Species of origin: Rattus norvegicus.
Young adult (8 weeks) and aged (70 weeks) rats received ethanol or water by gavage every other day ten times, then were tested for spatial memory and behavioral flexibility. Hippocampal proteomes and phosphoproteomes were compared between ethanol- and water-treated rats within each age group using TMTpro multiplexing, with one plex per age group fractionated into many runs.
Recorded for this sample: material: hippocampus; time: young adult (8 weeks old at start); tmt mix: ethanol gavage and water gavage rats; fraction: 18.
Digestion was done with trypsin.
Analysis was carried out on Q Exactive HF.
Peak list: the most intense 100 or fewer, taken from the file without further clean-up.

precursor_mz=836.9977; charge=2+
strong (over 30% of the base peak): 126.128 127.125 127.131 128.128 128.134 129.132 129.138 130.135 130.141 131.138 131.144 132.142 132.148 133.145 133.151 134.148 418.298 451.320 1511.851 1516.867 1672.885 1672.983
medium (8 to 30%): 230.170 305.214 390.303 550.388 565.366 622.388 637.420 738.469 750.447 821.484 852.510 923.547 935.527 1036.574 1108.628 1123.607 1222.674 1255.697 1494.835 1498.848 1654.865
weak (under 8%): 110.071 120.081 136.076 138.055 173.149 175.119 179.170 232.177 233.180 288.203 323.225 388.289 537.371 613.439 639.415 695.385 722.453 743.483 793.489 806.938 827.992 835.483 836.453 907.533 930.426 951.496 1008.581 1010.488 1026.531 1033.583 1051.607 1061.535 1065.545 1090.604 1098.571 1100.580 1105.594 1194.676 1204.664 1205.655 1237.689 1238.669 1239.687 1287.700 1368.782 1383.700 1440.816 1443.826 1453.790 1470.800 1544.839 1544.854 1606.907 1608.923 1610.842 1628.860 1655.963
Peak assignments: y1 +K[+304.2071] at 451.320, y2 +V at 550.388, y3 +S at 637.420, y4 +T at 738.469, y5 +N at 852.510, y6 +A at 923.547, y7 +Q at 1051.607, y8 +G at 1108.628, y9 +F at 1255.697, b1 +[+304.2071]-I at 418.298, b2 +F at 565.366, b3 +G at 622.388, b4 +Q at 750.447, b5 +A at 821.484, b6 +N at 935.527, b7 +T at 1036.574, b8 +S at 1123.607, b9 +V at 1222.674, y9-H2O at 1237.689, y9-NH3 at 1238.669, b8-H2O at 1105.594, b9-H2O at 1204.664, a1 at 390.303, a2 at 537.371, a4 at 722.453, a5 at 793.489, a6 at 907.533, a7 at 1008.581, a9 at 1194.676, prec-H2O 2+ at 827.992, prec at 1672.983, immonium F at 120.081, tag ion at 305.214, tag reporter at 126.128, tag reporter at 127.125, tag reporter at 127.131, tag reporter at 128.128, tag reporter at 128.134, tag reporter at 129.132, tag reporter at 129.138, tag reporter at 130.135, tag reporter at 130.141, tag reporter at 131.138, tag reporter at 131.144, tag reporter at 132.142, tag reporter at 132.148, tag reporter at 133.145, tag reporter at 133.151, tag reporter at 134.148
Proposed sequence: [+304.2071]-IFGQANTSVK[+304.2071]
Certainty: 0.99
PTMs: a TMTpro tag on the N-terminus and a TMTpro tag on K10
Molecular formula: C63[13C]14H127N15[15N]4O21
Theoretical neutral mass: 1671.9805 Da
Precursor error: +0.2 ppm
Protein match: Long-chain-fatty-acid--CoA ligase 1 (Acsl1, P18163)
Precursor neutral mass: 1671.981 Da